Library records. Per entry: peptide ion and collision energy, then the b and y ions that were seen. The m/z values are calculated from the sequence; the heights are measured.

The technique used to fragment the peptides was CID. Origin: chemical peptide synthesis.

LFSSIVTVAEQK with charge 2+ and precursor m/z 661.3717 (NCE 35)
- 774.436	100 "y7"
- 1061.584	50 "y10"
- 675.367	48 "y6"
- 475.251	43 "y4"
- 404.214	29 "y3"
- 548.308	26 "b5"
- 574.320	19 "y5"
- 647.376	16 "b6"
- 918.529	14 "b9"
- 887.520	11 "y8"
- 261.160	10 "b2"
- 974.552	10 "y9"
- 847.492	10 "b8"
- 531.295	8 "y10^2"
- 748.424	6 "b7"
- 275.171	6 "y2"
- 348.192	4 "b3"
- 1175.631	4 "b11"
- 435.224	3 "b4"
- 1047.572	3 "b10"
- 604.830	3 "y11^2"
- 444.263	1 "y8^2"
- 1208.652	1 "y11"

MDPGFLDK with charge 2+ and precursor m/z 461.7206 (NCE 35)
- 676.366	100 "y6"
- 338.687	41 "y6^2"
- 247.075	38 "b2"
- 791.393	11 "y7"
- 579.314	3 "y5"
- 548.217	2 "b5"
- 522.292	2 "y4"
- 776.328	2 "b7"
- 396.200	2 "y7^2"
- 262.140	2 "y2"
- 375.224	1 "y3"
- 147.113	1 "y1"
- 661.301	1 "b6"
- 344.127	1 "b3"
- 401.149	1 "b4"
- 290.160	1 "y5^2"

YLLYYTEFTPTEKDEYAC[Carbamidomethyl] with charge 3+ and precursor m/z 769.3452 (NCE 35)
- 1064.494	100 "b17^2"
- 1028.975	59 "b16^2"
- 716.365	52 "b5"
- 680.790	37 "y11^2"
- 556.732	34 "y9^2"
- 657.218	22 "y5"
- 1015.404	22 "y8"
- 1015.440	22 "y16^2"
- 1194.572	18 "b9"
- 607.256	16 "y10^2"
- 250.086	15 "y2"
- 1112.456	15 "y9"
- 745.311	15 "y12^2"
- 947.443	13 "b15^2"
- 785.313	13 "y6"
- 825.409	11 "b13^2"
- 413.149	11 "y3"
- 946.456	11 "b7"
- 958.898	10 "y15^2"
- 553.302	10 "b4"
- 795.835	9 "y13^2"
- 277.155	8 "b2"
- 1093.524	8 "b8"
- 1360.573	8 "y11"
- 393.160	8 "y6^2"
- 390.239	7 "b3"
- 542.192	6 "y4"
- 508.205	5 "y8^2"
- 914.356	4 "y7"
- 1213.504	3 "y10"
- 1291.625	1 "b10"